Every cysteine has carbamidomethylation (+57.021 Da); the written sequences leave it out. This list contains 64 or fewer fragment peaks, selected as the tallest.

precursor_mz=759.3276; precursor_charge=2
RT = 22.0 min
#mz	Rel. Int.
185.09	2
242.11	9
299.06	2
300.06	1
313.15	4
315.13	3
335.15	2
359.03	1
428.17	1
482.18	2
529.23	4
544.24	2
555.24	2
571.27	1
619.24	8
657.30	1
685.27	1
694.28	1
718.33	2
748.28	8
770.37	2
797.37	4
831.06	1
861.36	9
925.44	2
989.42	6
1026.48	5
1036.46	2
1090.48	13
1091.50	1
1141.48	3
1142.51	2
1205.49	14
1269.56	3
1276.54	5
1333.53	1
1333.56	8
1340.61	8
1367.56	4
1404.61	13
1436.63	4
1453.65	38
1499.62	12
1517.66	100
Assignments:
ion	m/z
y2 +CR	335.15
y3 +M(ox)	482.18
y4 +H	619.24
y5 +E	748.28
y6 +L	861.36
y7 +Q	989.42
y8 +T	1090.48
y9 +D	1205.49
y10 +A	1276.54
y11 +G	1333.56
y12 +A	1404.61
b2 +(ac)-AA	185.09
b3 +G	242.11
b4 +A	313.15
b5 +D	428.17
b6 +T	529.23
b7 +Q	657.30
b8 +L	770.37
b10 +EH	1036.46
y4-64	555.24
y6-64	797.37
y8-64	1026.48
y11-64	1269.56
y12-64	1340.61
y12-17(2+)	694.28
internal AGAD	315.13
Candidates:
  (ac)-AAGADTQLEHM(ox)CR - 0.99
Chemical formula: C59H96N20O23S2
Theoretical neutral mass: 1516.6399 Da
Bonds covered: 11 of 12
Organism: Drosophila melanogaster
Measured neutral mass: 1516.641 Da

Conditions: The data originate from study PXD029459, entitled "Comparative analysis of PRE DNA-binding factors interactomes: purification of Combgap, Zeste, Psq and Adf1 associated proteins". The sample was sourced from Drosophila melanogaster. Sample conditions: strain: S2 cells; material: nuclear extract; extract: immunoprecipitation eluate. The protein sample was treated with trypsin for digestion. Data acquired on Orbitrap Fusion Lumos.